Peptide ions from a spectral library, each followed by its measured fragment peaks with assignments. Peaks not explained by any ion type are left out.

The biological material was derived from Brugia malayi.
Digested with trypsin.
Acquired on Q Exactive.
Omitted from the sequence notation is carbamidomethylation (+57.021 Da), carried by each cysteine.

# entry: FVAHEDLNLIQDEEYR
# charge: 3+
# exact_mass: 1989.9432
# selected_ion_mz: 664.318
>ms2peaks
- 101.071 | 15 Q immonium
- 102.055 | 21 E immonium
- 110.072 | 48 H immonium
- 112.087 | 12 R-NH3 immonium
- 120.081 | 39 F immonium
- 136.076 | 36 Y immonium
- 143.118 | 7 int(VA-CO)
- 158.092 | 14 y1-NH3
- 171.113 | 8 int(VA)
- 175.119 | 39 y1
- 181.108 | 9 int(AH-CO)
- 200.139 | 13 int(LN-CO)
- 209.103 | 11 int(AH)
- 219.149 | 13 a2
- 228.134 | 7 int(LN)
- 244.092 | 11 int(QD)
- 247.144 | 6 b2
- 249.098 | 6 int(HE-H2O)
- 267.108 | 7 int(HE)
- 321.155 | 8 y2-NH3
- 338.146 | 7 int(AHE)
- 338.182 | 34 y2
- 382.135 | 10 int(HED)
- 411.174 | 7 y6-H2O^2
- 453.172 | 16 int(AHED)
- 455.239 | 7 b4
- 463.720 | 9 b8^2
- 467.224 | 14 y3
- 476.721 | 8 y7^2
- 520.263 | 12 b9^2
- 596.267 | 24 y4
- 699.307 | 20 b6
- 711.294 | 45 y5
- 812.393 | 20 b7
- 821.341 | 11 y6-H2O
- 822.327 | 16 y6-NH3
- 839.351 | 100 y6
- 926.436 | 66 b8
- 952.436 | 30 y7
- 1011.523 | 7 a9
- 1039.520 | 51 b9
- 1152.603 | 7 b10
END
Match confidence: high, 90%